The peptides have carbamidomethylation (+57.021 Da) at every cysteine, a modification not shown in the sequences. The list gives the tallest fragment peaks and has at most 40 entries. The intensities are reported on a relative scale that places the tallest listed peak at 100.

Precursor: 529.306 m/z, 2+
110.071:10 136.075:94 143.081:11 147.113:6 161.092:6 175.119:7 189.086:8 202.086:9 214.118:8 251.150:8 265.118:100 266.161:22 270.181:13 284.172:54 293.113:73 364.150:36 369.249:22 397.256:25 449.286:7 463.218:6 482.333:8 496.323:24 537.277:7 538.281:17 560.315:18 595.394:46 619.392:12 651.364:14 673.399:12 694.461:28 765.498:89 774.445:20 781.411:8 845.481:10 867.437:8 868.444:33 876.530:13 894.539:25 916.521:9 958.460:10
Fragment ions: 147.113 y1, 284.172 y2, 397.256 y3, 496.323 y4, 595.394 y5, 694.461 y6, 765.498 y7, 894.539 y8, 293.113 b2, 364.150 b3, 463.218 b4, 774.445 b7, 266.161 y2-H2O, 876.530 y8-H2O, 265.118 a2, 251.150 int. IH, 270.181 int. AVV, 369.249 int. AVVV, 449.286 int. VVIH, 110.071 imm H, 136.075 imm Y
Sequence: YEAVVVIHK
Estimated confidence: 0.99
Lower-ranked matches: none
Modifications: none
Formula: C50H80N12O13
Theoretical neutral mass: 1056.5968 Da
Share of listed intensity explained: 77%
Observed mass: 1056.597 Da

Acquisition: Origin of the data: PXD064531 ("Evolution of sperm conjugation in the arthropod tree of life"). Spermatostyles microdissected from seminal vesicles, sperm removed, solubilised in Laemmli buffer, separated by SDS-PAGE into 4 slices, in-gel trypsin digestion; nanoLC C18 90 min gradient on Orbitrap Fusion Lumos, data-dependent top-20 CID MS/MS. Sample details: organism: Cuerna striata; material: spermatostyles (pooled from several males); extract: SDS-PAGE gel slice, in-gel tryptic digest; fraction: gel slice 3. For digestion, trypsin was used. Mass spectrometer used: Orbitrap Fusion Lumos.